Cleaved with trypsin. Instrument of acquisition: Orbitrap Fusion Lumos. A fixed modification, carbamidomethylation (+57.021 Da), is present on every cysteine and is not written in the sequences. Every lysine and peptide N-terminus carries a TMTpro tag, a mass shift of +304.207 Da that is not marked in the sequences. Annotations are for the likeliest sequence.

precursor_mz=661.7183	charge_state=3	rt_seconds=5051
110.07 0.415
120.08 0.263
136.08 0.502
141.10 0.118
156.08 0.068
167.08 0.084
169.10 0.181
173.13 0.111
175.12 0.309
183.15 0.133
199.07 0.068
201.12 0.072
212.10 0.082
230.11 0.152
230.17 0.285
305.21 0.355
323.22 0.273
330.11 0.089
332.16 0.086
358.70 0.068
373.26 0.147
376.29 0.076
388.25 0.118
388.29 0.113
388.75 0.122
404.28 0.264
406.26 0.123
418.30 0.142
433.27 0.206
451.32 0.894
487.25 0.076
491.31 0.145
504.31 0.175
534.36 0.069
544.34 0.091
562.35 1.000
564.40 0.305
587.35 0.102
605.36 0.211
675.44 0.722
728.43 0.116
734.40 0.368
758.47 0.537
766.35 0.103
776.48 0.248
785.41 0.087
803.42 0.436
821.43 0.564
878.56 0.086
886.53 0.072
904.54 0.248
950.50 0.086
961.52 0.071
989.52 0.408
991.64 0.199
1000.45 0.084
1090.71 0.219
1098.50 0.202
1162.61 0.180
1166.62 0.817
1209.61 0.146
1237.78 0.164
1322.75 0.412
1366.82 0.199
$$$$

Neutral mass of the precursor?
That works out to 1982.133 Da: (m/z − 1.00728) × 3.

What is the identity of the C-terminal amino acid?
K, lysine.

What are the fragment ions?
451.32 is y1 +K, 564.40 is y2 +L, 433.27 is b1 +Q, 504.31 is b2 +A, 605.36 is b3 +T, 734.40 is b4 +E, 821.43 is b5 +S, 989.52 is b7 +PA, 1209.61 is b9 +YG, 587.35 is b3-H2O, 803.42 is b5-H2O, 961.52 is a7, 332.16 is PAY internal, 136.08 is Imm-Y, 305.21 is cleaved tag

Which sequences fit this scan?
QATESPAYGIPLK (99%)

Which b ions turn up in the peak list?
b1, b2, b3, b4, b5, b7 and b9.

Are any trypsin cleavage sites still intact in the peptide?
None.

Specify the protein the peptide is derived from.
Receptor expression-enhancing protein 3 (Reep3, Q99KK1), residues 182 to 194.

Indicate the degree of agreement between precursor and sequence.
Error -0.2 ppm vs. calculated m/z 661.7184.